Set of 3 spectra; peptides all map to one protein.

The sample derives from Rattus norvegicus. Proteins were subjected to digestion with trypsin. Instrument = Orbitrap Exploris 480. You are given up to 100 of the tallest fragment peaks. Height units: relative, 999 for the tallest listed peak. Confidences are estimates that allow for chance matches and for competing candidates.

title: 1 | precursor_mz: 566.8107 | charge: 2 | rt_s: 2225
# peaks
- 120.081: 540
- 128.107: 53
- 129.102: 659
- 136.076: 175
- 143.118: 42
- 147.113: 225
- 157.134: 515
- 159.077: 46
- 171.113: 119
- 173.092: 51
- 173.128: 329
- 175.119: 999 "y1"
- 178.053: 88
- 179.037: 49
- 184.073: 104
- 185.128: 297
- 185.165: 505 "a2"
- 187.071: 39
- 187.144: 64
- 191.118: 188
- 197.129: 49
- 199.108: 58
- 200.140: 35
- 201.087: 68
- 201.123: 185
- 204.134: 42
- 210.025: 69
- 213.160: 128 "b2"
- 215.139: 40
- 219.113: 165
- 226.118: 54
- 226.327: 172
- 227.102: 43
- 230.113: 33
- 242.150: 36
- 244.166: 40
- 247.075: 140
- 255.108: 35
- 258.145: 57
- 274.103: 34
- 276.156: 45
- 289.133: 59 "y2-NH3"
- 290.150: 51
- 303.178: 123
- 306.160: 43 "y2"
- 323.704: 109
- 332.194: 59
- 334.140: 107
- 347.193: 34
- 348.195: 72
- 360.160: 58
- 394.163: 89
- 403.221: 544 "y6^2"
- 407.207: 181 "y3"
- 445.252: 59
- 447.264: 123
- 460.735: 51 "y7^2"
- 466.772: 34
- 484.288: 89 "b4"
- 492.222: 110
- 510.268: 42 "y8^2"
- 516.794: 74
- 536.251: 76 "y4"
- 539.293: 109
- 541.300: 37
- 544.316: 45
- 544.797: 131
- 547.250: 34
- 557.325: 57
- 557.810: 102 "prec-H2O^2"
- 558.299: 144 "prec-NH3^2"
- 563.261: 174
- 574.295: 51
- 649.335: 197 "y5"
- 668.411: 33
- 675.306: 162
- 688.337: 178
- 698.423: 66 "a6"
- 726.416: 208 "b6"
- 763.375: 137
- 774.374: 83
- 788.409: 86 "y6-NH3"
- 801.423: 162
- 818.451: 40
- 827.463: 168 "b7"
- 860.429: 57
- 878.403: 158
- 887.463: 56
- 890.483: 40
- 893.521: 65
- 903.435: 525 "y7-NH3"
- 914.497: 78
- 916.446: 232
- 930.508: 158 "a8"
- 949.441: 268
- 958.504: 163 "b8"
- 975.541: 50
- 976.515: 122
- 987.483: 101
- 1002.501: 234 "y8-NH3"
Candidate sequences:
  LVDRLETMR (prob. 0.99)

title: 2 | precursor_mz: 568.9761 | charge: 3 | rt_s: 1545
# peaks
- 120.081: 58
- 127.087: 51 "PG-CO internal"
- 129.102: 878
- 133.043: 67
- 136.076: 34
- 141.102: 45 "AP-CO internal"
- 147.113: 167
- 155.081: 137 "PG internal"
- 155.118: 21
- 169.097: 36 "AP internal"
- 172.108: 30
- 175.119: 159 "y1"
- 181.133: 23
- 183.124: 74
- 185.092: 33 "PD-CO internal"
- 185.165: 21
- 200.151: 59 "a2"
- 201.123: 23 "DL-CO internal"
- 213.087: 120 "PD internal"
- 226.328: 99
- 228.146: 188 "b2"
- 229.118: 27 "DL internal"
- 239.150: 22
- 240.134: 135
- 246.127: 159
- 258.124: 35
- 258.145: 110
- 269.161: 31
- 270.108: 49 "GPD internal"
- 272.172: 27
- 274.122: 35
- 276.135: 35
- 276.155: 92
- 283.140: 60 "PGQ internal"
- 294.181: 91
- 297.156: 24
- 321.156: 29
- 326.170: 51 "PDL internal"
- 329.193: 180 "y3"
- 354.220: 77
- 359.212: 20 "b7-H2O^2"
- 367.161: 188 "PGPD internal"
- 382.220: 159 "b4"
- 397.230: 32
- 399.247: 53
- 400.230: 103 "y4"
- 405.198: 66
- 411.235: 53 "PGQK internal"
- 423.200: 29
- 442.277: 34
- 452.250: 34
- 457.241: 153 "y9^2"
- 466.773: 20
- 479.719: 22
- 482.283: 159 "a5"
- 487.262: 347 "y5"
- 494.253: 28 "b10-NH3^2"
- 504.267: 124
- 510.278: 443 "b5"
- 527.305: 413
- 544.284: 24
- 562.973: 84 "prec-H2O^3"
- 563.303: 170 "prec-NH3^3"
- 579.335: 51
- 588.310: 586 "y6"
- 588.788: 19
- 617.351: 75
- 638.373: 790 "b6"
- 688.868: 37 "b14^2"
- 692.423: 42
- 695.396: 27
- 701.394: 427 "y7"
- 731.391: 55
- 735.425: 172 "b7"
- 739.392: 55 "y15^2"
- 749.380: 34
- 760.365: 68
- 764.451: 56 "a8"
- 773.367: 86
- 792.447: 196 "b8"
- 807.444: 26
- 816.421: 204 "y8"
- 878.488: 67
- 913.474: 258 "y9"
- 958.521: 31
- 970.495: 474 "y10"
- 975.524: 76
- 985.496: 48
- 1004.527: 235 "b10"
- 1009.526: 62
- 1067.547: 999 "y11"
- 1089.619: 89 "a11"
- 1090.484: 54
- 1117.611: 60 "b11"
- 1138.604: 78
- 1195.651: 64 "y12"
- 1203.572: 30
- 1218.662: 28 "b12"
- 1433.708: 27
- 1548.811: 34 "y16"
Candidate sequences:
  RAPGQKPGPDLTSAPGR (prob. 0.99)

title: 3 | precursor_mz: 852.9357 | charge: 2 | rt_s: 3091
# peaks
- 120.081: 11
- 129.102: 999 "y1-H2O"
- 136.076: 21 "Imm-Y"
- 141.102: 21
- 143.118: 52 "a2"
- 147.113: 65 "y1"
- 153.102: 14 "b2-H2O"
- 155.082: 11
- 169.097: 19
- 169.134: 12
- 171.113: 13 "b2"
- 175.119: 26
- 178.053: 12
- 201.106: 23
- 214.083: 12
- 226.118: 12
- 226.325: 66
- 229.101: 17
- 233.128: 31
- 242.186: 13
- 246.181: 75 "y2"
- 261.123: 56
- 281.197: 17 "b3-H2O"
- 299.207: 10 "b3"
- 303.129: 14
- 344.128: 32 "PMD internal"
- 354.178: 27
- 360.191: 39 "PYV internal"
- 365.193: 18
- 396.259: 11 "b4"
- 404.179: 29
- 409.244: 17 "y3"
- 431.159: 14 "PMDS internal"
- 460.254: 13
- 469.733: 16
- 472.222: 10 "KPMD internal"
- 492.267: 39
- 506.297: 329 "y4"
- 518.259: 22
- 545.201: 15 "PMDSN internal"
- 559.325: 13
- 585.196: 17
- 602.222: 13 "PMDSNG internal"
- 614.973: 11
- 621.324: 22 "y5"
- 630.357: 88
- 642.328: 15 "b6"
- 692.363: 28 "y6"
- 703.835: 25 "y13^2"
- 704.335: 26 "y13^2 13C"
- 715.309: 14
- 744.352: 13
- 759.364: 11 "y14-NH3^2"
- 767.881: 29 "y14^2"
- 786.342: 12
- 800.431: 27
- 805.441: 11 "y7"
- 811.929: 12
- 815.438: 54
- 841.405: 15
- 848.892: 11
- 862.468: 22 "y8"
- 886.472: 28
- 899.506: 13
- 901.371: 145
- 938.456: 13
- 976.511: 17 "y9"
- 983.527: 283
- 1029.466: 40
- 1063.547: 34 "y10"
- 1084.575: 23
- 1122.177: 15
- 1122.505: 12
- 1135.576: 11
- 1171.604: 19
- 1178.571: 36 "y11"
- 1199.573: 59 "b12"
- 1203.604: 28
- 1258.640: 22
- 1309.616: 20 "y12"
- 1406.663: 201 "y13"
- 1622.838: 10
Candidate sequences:
  GLKPMDSNGLADPYVK (prob. 0.99)

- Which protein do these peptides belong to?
  Rabphilin-3A (Rph3a, P47709).

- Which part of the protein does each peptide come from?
  LVDRLETMR (75-83), RAPGQKPGPDLTSAPGR (207-223), GLKPMDSNGLADPYVK (408-423).

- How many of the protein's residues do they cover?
  The peptides cover 42 of the 684 residues, i.e. 6%.